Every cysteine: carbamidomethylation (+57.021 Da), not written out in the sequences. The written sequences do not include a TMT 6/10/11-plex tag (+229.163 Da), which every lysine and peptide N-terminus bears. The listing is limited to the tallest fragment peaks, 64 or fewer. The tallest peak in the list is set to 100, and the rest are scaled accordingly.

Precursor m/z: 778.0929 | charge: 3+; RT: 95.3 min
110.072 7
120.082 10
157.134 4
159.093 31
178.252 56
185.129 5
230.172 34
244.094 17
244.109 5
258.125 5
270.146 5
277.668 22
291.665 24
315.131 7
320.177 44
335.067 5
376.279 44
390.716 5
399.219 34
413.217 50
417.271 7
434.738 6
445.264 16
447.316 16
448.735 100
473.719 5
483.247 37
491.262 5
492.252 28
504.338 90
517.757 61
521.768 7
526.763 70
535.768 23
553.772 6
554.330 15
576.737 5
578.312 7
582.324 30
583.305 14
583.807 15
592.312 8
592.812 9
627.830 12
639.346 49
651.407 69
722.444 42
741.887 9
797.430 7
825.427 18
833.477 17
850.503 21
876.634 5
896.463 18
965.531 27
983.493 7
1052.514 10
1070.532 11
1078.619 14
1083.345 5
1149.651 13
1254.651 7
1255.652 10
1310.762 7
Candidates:
1) AGSHGWASSLALDQAFGAK	near certain
Mods: only the fixed ones | Molecular formula: C99[13C]8H164N26[15N]2O30 | Calculated mass: 2331.2377 Da | Precursor error: +8.2 ppm | Share of listed intensity explained: 82% | Bonds covered: 16 of 18 | Protein match: Hydrogen:quinone oxidoreductase (Dhaf_2742, B8FWF6) | Position in protein: 64-82 | Taxon: Desulfitobacterium hafniense | Neutral mass: 2331.257 Da | Termini: one end was not made by the enzyme
Peak assignments:
110.072 7 imm H
120.082 10 imm F
157.134 4 internal LA-CO
159.093 31 imm W
178.252 56 none
185.129 5 internal LA
230.172 34 intact tag
244.094 17 internal DQ
244.109 5 internal GW
258.125 5 internal WA
270.146 5 none
277.668 22 none
291.665 24 b4²⁺
315.131 7 internal DQA
320.177 44 b5²⁺
335.067 5 none
376.279 44 y1
390.716 5 none
399.219 34 none
413.217 50 b6²⁺
417.271 7 a3
434.738 6 none
445.264 16 b3
447.316 16 y2
448.735 100 b7²⁺
473.719 5 none
483.247 37 b8-H2O²⁺
491.262 5 none
492.252 28 b8²⁺
504.338 90 y3
517.757 61 none
521.768 7 none
526.763 70 b9-H2O²⁺
535.768 23 b9²⁺
553.772 6 none
554.330 15 a4
576.737 5 none
578.312 7 none
582.324 30 b4
583.305 14 b10-H2O²⁺
583.807 15 b10-H2O²⁺+i
592.312 8 b10²⁺
592.812 9 b10²⁺+i
627.830 12 b11²⁺
639.346 49 b5
651.407 69 y4
722.444 42 y5
741.887 9 b13²⁺
797.430 7 a6
825.427 18 b6
833.477 17 y6-NH3
850.503 21 y6
876.634 5 none
896.463 18 b7
965.531 27 y7
983.493 7 b8
1052.514 10 b9-H2O
1070.532 11 b9
1078.619 14 y8
1083.345 5 none
1149.651 13 y9
1254.651 7 b11
1255.652 10 b11+i
1310.762 7 none

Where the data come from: In terms of species, the sample is from Desulfitobacterium hafniense DCB-2. Experimental condition: strain: DCB-2; material: cells; extract: OFF-Gel peptide fraction; fraction: 09. The digestion used trypsin. Tandem mass spectra were obtained on Orbitrap Fusion Lumos by means of HCD fragmentation.